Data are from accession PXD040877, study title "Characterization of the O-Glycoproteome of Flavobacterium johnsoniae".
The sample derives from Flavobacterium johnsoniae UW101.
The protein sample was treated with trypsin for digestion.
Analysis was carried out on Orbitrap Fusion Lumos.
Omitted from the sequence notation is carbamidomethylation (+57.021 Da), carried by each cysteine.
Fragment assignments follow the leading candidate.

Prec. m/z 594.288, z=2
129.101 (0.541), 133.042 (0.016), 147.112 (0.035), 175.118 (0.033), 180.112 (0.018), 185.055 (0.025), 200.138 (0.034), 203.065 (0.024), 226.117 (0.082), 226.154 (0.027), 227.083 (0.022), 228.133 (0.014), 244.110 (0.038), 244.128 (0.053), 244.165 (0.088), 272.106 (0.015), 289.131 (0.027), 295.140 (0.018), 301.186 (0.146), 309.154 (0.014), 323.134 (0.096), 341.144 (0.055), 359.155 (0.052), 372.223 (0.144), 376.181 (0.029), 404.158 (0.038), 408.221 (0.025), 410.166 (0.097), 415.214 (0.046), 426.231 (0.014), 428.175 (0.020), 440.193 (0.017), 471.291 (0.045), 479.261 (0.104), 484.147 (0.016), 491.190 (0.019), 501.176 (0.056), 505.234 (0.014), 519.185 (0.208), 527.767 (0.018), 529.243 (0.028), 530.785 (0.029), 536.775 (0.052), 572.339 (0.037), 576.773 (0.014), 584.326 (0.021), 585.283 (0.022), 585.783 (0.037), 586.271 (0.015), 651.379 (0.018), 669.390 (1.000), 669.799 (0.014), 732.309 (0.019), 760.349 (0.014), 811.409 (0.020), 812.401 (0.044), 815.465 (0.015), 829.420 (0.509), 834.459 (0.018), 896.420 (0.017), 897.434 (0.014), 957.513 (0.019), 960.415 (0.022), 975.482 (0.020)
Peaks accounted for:
| m/z | ion |
|---|---|
| 129.101 | y1-H2O |
| 133.042 | C(cam) immonium |
| 147.112 | y1 |
| 203.065 | a2 |
| 226.117 | internal-AGP |
| 226.154 | y2-H2O |
| 228.133 | internal-VAG |
| 244.128 | internal-DK |
| 244.165 | y2 |
| 289.131 | internal-KC |
| 301.186 | y3 |
| 341.144 | b3-H2O |
| 359.155 | b3 |
| 372.223 | y4 |
| 404.158 | internal-DKC |
| 415.214 | y8++ |
| 426.231 | internal-PTVAG |
| 471.291 | y5 |
| 479.261 | y9++ |
| 491.190 | a4 |
| 501.176 | b4-H2O |
| 519.185 | b4 |
| 527.767 | y10-H2O++ |
| 536.775 | y10++ |
| 572.339 | y6 |
| 585.283 | prec-H2O++ |
| 651.379 | y7-H2O |
| 669.390 | y7 |
| 811.409 | y8-H2O |
| 812.401 | y8-NH3 |
| 829.420 | y8 |
| 957.513 | y9 |
Ranking:
1) DDKCPTVAGPK (0.99)
Modifications: only the fixed ones; Bonds covered: 10 of 10; Protein's organism: Flavobacterium johnsoniae; Stretches of unproven order: none